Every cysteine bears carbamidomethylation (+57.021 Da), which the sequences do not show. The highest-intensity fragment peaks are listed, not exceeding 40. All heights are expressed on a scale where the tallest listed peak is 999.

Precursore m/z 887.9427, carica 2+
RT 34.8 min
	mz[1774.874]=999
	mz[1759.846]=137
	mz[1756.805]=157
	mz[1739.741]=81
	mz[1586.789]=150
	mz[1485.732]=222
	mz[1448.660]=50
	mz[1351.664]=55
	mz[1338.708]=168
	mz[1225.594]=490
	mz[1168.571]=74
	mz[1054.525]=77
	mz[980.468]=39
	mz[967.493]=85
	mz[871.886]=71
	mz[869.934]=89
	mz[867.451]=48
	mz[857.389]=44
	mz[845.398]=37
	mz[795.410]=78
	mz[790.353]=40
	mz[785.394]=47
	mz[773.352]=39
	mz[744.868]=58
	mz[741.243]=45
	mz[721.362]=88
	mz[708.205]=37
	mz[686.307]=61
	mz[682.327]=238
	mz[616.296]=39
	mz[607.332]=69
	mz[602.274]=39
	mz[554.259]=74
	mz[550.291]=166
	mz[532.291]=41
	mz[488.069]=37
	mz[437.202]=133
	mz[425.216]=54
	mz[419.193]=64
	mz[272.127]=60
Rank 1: STTFIGNSTAIQEMFK
Estimated probability: 99%
Also possible: none
Error: +5.7 ppm
Observed mass: 1773.871 Da
Peptide ends: one end was not made by the enzyme
Residues the ladder does not order: S1-T2, T9-A10, M14-K16
Peak labels: [(272.13, "b3-H2O"), (419.19, "b4-H2O"), (425.22, "y3"), (437.20, "b4"), (550.29, "b5"), (554.26, "y4"), (682.33, "y5"), (721.36, "b7"), (785.39, "y14-NH3(2+)"), (795.41, "y6"), (967.49, "y8"), (980.47, "b10"), (1054.53, "y9"), (1168.57, "y10"), (1225.59, "y11"), (1485.73, "y13"), (1586.79, "y14"), (1774.87, "p")]

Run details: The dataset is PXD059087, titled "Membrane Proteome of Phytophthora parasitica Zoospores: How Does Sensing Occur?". The sample analysed here came from Phytophthora nicotianae. The sample: material: zoospore flagella membrane fraction; time: zoospore stage; medium: V8 liquid medium, then 2% water agar for 7 days, zoospores released in water; extract: membrane-enriched (Mem-PER), SDS-PAGE gel band in-gel tryptic digest. Peptides were generated by digestion with trypsin. The data come from timsTOF Pro.